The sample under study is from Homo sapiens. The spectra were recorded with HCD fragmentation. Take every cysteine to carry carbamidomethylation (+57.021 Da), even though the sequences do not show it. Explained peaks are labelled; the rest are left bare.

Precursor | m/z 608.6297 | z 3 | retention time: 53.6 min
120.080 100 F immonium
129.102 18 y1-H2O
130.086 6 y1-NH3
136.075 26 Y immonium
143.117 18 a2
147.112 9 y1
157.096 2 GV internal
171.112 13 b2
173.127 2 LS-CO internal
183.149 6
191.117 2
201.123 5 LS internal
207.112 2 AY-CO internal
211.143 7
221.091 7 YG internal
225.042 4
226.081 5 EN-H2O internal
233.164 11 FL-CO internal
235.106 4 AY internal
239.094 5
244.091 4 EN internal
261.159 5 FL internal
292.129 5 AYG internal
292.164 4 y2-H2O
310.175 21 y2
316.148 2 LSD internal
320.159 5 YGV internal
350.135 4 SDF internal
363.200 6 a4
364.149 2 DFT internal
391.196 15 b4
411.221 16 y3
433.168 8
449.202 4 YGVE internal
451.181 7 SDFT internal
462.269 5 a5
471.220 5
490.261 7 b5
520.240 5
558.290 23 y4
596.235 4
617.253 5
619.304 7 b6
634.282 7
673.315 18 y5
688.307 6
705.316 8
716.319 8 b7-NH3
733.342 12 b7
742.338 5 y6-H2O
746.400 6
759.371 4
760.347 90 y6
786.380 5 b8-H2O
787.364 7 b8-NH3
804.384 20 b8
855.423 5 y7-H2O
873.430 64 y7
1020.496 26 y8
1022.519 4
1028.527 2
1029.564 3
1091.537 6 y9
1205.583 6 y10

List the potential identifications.
VAYGVENAFLSDFTYK (99%)

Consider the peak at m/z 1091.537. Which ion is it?
m/z 1091.537 represents y9, namely the last 9 residues (AFLSDFTYK), charge 1+.